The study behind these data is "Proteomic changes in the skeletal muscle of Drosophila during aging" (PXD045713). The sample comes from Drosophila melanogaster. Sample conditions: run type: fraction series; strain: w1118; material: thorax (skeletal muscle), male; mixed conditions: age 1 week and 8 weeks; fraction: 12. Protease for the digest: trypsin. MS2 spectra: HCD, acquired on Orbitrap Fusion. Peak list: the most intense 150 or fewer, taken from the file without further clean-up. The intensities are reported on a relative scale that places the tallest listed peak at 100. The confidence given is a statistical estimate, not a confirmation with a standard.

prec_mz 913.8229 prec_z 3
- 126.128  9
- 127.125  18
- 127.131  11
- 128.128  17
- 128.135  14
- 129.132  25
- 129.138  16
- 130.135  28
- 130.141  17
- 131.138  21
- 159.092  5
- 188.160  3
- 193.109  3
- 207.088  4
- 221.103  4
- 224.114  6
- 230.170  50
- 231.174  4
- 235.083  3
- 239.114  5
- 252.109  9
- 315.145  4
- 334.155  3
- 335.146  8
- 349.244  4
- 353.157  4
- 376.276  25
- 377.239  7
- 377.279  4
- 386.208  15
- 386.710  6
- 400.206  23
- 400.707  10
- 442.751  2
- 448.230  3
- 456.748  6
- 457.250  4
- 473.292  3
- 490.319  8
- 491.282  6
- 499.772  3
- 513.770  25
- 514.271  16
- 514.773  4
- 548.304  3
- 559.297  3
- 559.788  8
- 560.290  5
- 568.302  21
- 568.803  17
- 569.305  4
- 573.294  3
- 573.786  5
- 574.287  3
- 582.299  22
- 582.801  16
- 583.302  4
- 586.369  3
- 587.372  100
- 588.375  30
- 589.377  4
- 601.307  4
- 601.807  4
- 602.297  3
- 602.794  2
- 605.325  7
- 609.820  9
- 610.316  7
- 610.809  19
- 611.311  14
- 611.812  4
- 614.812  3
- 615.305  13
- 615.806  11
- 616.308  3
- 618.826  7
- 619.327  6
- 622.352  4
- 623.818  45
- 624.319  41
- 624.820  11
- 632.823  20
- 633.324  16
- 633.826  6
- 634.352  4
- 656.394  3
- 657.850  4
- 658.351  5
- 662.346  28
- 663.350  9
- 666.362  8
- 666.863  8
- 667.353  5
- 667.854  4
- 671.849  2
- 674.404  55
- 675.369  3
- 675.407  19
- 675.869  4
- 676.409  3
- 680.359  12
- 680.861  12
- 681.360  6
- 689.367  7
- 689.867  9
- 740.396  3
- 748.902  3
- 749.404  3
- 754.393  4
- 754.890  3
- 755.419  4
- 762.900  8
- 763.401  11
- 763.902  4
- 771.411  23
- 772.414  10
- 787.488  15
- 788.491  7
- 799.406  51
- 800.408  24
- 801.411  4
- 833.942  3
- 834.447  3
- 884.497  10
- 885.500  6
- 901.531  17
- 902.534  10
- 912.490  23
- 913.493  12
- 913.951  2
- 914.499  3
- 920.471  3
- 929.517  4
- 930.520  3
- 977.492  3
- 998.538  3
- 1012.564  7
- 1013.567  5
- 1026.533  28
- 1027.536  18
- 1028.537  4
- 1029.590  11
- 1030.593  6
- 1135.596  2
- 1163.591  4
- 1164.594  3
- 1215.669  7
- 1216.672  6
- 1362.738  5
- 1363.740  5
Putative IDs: {"[TMT6plex]-FNGGGHINHTIFWQNLSPNK[TMT6plex]": "99%"}
Modified residues: a TMT 6/10/11-plex tag on the N-terminus and a TMT 6/10/11-plex tag on K20; Monoisotopic mass: 2738.4447 Da; Intensity explained: 79%; Bonds covered: 19 of 19; Order taken from the database: none
Identified fragments:
y3 587.372
y4 674.404
b6 799.406
intact tag 230.170
b10-H2O²⁺ 623.818
b10-H2O²⁺ isotope 624.319
y3 isotope 588.375
b8 1026.533
tag reporter 130.135
b5 662.346
y1 376.276
tag reporter 129.132
b8²⁺ 513.770
b6 isotope 800.408
b6²⁺ 400.206
a6 771.411
b9²⁺ 582.299
tag reporter 131.138
b10²⁺ 632.823
y4 isotope 675.407
b8 isotope 1027.536
tag reporter 127.125
y6 901.531
tag reporter 128.128
tag reporter 130.141
tag reporter 129.138
b9²⁺ isotope 582.801
b10²⁺ isotope 633.324
b8²⁺ isotope 514.271
y5 787.488
tag reporter 128.135
b11-H2O²⁺ isotope 680.861
b11-H2O²⁺ 680.359
b10-H2O²⁺ 2nd isotope 624.820
y7 1029.590
tag reporter 127.131
b12²⁺ isotope 763.401
y6-NH3 884.497
b6²⁺ isotope 400.707
y6 isotope 902.534
a6 isotope 772.414
tag reporter 126.128
internal NH 252.109
b5 isotope 663.350
b11²⁺ isotope 689.867
y2 490.319
b12²⁺ 762.900
internal NHT-H2O 335.146
y7-NH3 1012.564
b11²⁺ 689.367
y8 1215.669
b1 377.239
y5 isotope 788.491
b4 605.325
b7²⁺ 456.748
internal NH-CO 224.114
y7 isotope 1030.593
y8 isotope 1216.672
b2 491.282
y6-NH3 isotope 885.500
b11-H2O²⁺ 2nd isotope 681.360
b10²⁺ 2nd isotope 633.826
b9-NH3²⁺ 573.786
y9 isotope 1363.740
internal HT 239.114
y9 1362.738
y7-NH3 isotope 1013.567
imm(W) 159.092
b12-NH3²⁺ 754.393
internal HT-H2O 221.103
b8 2nd isotope 1028.537
b9²⁺ 2nd isotope 583.302
y1 isotope 377.279
b12²⁺ 2nd isotope 763.902
a1 349.244
b9 1163.591
internal NHT 353.157
b7²⁺ isotope 457.250
intact tag isotope 231.174
b6 2nd isotope 801.411
y3 2nd isotope 589.377
a5 634.352
b8²⁺ 2nd isotope 514.773
internal WQ 315.145
b9-NH3²⁺ isotope 574.287
b3 548.304
b7-NH3²⁺ 448.230
internal FW 334.155
a8 998.538
b12-NH3²⁺ isotope 754.890
b9 isotope 1164.594
y4 2nd isotope 676.409
b9-H2O²⁺ 573.294
y2-NH3 473.292
y4-H2O 656.394
a9 1135.596